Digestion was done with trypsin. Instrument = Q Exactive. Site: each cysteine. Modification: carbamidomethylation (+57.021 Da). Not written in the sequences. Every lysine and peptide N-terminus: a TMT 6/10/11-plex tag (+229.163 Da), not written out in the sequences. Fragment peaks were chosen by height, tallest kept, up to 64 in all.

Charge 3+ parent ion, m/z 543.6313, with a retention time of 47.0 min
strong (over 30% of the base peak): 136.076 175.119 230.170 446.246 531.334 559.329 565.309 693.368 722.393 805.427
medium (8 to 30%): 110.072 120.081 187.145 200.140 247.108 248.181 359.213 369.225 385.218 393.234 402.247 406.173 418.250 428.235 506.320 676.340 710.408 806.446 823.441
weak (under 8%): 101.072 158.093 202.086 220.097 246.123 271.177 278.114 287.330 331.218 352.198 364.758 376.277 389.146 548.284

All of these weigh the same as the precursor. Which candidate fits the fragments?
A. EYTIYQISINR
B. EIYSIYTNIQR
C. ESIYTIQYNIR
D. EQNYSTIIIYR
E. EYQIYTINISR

C fits best. Ion types: b and y; matched: 3 for A, 3 for B, 10 for C, 2 for D and 2 for E.

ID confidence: high
Peak annotations:
ion	m/z
b2	446.246
immonium Y	136.076
b3	559.329
y5	693.368
a3	531.334
tag ion	230.170
b4	722.393
y1	175.119
b5-H2O	805.427
y4	565.309
b1	359.213
b5	823.441
a2	418.250
y5-NH3	676.340
y6	806.446
y3	402.247
int(QYN)	406.173
b2-H2O	428.235
y3-NH3	385.218
y4-NH3	548.284
a1	331.218
int(YN)	278.114
immonium Q	101.072
y1-NH3	158.093
y2-NH3	271.177